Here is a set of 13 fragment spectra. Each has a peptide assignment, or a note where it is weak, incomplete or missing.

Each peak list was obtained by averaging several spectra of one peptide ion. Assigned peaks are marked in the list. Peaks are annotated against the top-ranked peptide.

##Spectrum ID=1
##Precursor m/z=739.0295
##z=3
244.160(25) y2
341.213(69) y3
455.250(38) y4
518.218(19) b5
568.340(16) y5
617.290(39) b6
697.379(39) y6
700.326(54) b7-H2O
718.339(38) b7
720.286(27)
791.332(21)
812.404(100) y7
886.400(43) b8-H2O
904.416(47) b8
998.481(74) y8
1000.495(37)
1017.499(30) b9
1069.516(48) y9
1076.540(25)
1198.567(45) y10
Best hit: LADSMVTWIEAWDELNPPK (very strong, 99%)
Backbone bonds with an ion: 13 of 18
Residues whose order the peaks leave open: L1-M5, P18-K19

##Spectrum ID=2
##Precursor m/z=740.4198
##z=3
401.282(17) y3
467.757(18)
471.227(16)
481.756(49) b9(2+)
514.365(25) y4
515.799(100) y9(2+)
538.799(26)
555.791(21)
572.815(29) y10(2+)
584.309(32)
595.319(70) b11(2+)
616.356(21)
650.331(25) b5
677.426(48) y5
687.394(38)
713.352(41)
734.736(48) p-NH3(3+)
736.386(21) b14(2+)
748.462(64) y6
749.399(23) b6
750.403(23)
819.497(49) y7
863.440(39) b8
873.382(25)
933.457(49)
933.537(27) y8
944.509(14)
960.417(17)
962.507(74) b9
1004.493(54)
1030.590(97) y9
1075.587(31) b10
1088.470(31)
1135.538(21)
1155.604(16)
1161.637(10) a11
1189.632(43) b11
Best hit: IYHHVVGGVLNPNAAYLILR (very strong, 99%)
Backbone bonds with an ion: 12 of 19
Residues whose order the peaks leave open: I1-V5, I18-R20

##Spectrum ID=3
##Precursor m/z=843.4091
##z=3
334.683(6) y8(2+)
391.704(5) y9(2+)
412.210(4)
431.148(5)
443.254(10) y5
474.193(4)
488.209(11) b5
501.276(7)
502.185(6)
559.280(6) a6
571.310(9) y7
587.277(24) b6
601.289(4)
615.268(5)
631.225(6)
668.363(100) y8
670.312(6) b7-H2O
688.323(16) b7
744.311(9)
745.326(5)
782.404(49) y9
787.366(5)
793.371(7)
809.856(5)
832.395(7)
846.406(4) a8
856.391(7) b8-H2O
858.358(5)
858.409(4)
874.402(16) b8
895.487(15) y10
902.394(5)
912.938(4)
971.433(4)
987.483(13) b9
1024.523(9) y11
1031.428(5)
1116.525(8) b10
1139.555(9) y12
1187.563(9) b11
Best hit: LGDAMVTWIEAW(ox)DELNPAGPAAGK (very strong, 99%)
Backbone bonds with an ion: 14 of 23
Residues whose order the peaks leave open: L1-M5, A18-G19, P20-K24

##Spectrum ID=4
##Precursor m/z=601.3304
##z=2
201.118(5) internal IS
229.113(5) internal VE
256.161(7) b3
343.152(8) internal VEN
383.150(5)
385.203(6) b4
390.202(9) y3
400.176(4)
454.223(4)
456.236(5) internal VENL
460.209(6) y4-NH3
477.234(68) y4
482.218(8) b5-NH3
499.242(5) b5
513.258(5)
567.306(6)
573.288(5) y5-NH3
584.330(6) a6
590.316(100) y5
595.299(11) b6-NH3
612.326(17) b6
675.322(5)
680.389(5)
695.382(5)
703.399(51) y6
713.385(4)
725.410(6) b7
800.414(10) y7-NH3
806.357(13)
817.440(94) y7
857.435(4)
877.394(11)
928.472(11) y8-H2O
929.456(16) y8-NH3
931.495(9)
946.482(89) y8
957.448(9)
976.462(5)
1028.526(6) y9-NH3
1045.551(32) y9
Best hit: GVVENLISNTR (very strong, 99%)
Backbone bonds with an ion: 7 of 10
Residues whose order the peaks leave open: G1-V2, N9-R11

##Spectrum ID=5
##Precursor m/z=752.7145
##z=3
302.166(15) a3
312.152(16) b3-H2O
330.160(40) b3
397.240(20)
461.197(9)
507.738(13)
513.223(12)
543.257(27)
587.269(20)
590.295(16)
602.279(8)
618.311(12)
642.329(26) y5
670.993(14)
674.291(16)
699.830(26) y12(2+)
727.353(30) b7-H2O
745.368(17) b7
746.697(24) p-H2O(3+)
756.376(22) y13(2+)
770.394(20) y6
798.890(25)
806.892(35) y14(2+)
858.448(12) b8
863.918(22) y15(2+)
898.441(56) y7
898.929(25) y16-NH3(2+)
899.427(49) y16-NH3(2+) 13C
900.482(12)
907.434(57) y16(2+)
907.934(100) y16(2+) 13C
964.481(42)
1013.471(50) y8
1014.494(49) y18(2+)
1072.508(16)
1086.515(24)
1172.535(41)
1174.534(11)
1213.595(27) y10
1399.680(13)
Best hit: LDTLSNTLNASIDQQNMHLK (very strong, 99%)
Backbone bonds with an ion: 12 of 19
Residues whose order the peaks leave open: L1-D2, N9-A10, S11-I12, N16-K20

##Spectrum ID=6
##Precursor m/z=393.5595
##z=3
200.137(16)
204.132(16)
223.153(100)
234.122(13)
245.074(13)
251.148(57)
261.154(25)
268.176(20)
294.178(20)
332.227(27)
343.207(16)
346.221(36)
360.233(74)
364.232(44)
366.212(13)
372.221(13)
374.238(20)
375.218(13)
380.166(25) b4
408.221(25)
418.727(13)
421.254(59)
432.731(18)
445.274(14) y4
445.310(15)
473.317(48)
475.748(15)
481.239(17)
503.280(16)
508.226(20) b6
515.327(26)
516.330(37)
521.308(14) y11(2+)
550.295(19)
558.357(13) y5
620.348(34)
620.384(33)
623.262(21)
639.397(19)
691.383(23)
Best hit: HGANAGLINALK (strong, 90%)
Backbone bonds with an ion: 5 of 11
Residues whose order the peaks leave open: G2-N4, A5-G6, N9-K12

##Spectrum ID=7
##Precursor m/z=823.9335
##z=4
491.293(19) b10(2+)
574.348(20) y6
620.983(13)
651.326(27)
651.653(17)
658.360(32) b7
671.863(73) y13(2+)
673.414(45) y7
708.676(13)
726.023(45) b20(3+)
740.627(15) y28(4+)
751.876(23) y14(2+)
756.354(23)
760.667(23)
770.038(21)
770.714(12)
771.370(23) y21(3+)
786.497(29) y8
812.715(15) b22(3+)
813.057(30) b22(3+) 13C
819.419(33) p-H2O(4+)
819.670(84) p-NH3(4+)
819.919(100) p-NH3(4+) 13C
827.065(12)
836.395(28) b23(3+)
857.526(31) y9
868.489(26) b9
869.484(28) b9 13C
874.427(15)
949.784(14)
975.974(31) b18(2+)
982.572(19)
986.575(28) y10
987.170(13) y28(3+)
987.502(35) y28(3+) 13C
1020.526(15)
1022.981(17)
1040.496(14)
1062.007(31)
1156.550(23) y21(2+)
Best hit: HPVPGGLPLLPHFYGHAC(cam)PQMEAIVGSLVAK (strong, 90%)
Backbone bonds with an ion: 12 of 30
Residues whose order the peaks leave open: H1-V3, P4-L7, P8-L9, P11-A17, P19-Q20, G26-K31

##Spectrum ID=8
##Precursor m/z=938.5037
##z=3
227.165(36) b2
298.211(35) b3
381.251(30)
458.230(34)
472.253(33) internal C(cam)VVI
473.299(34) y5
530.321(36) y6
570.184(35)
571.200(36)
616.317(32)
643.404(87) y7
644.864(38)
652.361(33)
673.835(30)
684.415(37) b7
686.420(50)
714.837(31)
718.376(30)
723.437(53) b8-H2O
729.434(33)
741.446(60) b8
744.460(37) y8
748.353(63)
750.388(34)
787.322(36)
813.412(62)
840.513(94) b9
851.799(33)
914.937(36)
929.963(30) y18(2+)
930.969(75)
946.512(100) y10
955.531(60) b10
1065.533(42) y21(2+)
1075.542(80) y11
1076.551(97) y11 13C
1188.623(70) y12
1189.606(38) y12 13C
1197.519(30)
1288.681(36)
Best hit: ILAATTLGVDPQSC(cam)VVIEDSTIGLAAAK (strong, 90%)
Backbone bonds with an ion: 13 of 27
Residues whose order the peaks leave open: A4-L7, P11-V16, D19-S20, L24-K28

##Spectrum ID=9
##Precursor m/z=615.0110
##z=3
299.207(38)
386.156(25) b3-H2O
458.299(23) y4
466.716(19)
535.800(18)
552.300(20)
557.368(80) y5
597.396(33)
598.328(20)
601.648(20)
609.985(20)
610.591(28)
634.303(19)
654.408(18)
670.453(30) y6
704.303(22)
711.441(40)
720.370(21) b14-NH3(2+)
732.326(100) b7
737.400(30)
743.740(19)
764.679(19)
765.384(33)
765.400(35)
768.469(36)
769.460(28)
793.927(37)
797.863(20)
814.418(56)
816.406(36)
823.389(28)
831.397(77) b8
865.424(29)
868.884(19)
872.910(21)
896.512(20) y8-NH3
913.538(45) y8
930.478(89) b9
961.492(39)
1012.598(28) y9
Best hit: HHESALGVVNQ(deam)LVAVLR (weak, 55%); HHESALGVVN(deam)QLVAVLR (very weak, 35%)
The fragments leave the site open.

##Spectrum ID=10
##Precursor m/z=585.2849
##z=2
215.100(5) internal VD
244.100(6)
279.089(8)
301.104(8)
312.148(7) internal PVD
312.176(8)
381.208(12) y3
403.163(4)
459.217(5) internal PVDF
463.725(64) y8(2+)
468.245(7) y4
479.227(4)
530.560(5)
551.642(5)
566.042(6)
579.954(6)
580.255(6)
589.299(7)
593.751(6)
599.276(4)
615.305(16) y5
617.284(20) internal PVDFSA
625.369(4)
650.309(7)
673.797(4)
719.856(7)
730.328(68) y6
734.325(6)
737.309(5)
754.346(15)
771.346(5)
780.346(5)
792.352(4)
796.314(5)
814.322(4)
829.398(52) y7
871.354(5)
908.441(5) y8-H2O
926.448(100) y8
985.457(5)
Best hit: GWPVDFSAYK (very strong, 99%)
Backbone bonds with an ion: 6 of 9
Residues whose order the peaks leave open: G1-W2, A8-K10

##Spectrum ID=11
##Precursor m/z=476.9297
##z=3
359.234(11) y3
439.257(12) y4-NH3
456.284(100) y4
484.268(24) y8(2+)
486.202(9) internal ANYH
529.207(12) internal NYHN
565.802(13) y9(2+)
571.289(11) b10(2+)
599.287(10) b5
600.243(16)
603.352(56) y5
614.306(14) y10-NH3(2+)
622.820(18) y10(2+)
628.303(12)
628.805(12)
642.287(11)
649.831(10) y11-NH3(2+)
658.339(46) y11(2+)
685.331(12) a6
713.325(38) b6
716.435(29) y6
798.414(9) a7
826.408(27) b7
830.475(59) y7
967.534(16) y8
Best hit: LANYHNLFPALR (very strong, 99%)
Backbone bonds with an ion: 10 of 11
Residues whose order the peaks leave open: L11-R12

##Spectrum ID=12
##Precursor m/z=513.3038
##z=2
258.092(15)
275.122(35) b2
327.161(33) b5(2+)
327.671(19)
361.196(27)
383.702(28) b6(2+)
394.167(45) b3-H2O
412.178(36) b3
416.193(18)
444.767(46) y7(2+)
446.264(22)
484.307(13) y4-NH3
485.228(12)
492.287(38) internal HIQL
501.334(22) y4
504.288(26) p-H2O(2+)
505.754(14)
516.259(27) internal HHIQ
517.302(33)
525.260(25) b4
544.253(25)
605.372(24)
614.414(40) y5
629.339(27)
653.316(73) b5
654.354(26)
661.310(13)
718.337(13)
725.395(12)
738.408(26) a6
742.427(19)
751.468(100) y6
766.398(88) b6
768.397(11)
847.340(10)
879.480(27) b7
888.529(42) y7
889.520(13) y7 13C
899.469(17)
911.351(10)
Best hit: HHHIQLIK (very strong, 99%)
Backbone bonds with an ion: 7 of 7
Residues whose order the peaks leave open: none

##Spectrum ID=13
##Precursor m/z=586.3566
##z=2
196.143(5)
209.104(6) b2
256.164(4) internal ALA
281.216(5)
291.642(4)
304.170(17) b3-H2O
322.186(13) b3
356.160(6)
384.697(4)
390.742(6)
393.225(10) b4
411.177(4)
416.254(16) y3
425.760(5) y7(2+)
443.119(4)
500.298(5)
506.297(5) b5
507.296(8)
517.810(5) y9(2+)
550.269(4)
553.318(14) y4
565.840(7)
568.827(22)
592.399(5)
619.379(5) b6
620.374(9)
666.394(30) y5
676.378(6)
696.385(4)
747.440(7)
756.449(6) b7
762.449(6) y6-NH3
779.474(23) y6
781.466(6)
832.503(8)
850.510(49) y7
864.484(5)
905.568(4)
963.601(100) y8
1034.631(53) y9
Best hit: HALALLHQIR (very strong, 99%)
Backbone bonds with an ion: 7 of 9
Residues whose order the peaks leave open: Q8-R10

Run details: The material is from Zea mays. Fragment ions were generated by CID.